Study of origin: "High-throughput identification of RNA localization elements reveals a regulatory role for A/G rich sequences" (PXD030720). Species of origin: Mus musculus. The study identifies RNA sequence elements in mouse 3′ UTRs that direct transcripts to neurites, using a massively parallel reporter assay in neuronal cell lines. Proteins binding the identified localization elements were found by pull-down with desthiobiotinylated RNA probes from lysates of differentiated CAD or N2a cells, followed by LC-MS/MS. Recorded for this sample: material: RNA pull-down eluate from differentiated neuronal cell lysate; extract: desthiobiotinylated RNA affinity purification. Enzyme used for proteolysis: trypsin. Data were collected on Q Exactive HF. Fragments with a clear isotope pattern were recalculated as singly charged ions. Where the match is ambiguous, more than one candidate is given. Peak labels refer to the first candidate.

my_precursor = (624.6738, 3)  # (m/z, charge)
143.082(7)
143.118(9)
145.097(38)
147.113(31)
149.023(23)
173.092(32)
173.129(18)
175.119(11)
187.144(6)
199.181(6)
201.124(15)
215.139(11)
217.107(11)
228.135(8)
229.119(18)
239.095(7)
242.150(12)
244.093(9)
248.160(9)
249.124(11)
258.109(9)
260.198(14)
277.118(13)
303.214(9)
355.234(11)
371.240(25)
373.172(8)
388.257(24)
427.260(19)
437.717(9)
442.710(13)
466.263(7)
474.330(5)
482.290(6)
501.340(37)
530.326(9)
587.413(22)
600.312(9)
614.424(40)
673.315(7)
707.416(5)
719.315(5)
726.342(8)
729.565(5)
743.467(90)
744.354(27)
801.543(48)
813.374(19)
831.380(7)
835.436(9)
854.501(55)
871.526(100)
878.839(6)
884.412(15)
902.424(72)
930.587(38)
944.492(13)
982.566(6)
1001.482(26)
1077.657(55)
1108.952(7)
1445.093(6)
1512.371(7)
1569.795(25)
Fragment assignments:
- y_1 +K, 147.113
- y_2 +L, 260.198
- y_3 +Q, 388.257
- y_4 +L, 501.340
- y_5 +L, 614.424
- y_6 +E, 743.467
- y_7 +Q, 871.526
- b_7, 744.354
- b_8 +S, 831.380
- b_9 +A, 902.424
- b_10 +V, 1001.482
- y_7-NH3, 854.501
- y_7-H2O 2+, 427.260
- b_7-H2O, 726.342
- b_8-H2O, 813.374
- b_9-H2O, 884.412
- b_9-H2O 2+, 442.710
- int QV, 228.135
- int LQ, 242.150
- int DQ, 244.093
- int QE, 258.109
- int LLQ, 355.234
- int VDSA, 373.172
Sequences that fit:
1. ASKDQVDSAVQELLQLK [99%]
Modifications: none
Formula: C80H138N22O29
Calculated monoisotopic mass: 1871.0000 Da
Explained intensity: 53%
Backbone bonds with an ion: 10 of 16
Order taken from the database: A1-D7